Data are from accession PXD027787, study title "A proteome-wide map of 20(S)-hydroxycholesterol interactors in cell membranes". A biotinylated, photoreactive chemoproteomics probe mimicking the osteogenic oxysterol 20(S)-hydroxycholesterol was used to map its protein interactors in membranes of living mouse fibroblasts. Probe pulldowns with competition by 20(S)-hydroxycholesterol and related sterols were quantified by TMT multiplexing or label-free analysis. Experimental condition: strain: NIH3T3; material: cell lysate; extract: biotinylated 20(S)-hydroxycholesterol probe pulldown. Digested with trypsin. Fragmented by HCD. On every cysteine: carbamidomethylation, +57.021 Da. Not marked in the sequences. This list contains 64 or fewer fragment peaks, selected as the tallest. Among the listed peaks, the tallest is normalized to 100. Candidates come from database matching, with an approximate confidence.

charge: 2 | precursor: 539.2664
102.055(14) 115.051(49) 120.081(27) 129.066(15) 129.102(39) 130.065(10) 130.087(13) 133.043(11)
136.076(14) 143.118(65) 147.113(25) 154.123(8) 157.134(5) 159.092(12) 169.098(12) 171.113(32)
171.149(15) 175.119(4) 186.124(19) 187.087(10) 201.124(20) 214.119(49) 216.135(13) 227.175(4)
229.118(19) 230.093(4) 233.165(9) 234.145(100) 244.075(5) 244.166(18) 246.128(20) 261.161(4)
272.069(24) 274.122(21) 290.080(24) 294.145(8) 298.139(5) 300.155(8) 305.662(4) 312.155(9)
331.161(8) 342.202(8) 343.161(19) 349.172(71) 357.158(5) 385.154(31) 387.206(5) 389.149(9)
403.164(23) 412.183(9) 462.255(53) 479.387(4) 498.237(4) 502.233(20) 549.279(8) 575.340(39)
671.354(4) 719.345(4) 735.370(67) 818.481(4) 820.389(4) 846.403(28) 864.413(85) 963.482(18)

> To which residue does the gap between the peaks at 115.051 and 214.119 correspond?
Measured gap 99.068 versus residue mass 99.068: a match to valine (V).

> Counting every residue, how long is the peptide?
Length: 9 residues.

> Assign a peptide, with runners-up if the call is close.
[+43.0058]-AVECLLDSK 0.90

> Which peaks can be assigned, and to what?
y1 147.113 | y2 234.145 | y3 349.172 | y4 462.255 | y5 575.340 | y6 735.370 | y7 864.413 | y8 963.482 | b1 115.051 | b2 214.119 | b3 343.161 | y1-H2O 129.102 | y1-NH3 130.087 | y2-H2O 216.135 | y3-H2O 331.161 | y7-H2O 846.403 | a2 186.124 | VE-CO internal 201.124 | LL internal 227.175 | VE internal 229.118 | CL-CO internal 246.128 | EC-H2O internal 272.069 | CL internal 274.122 | EC internal 290.080 | LLD internal 342.202 | ECL-H2O internal 385.154 | CLL internal 387.206 | VEC internal 389.149 | ECL internal 403.164 | VECL internal 502.233 | imm(E) 102.055 | imm(C(cam)) 133.043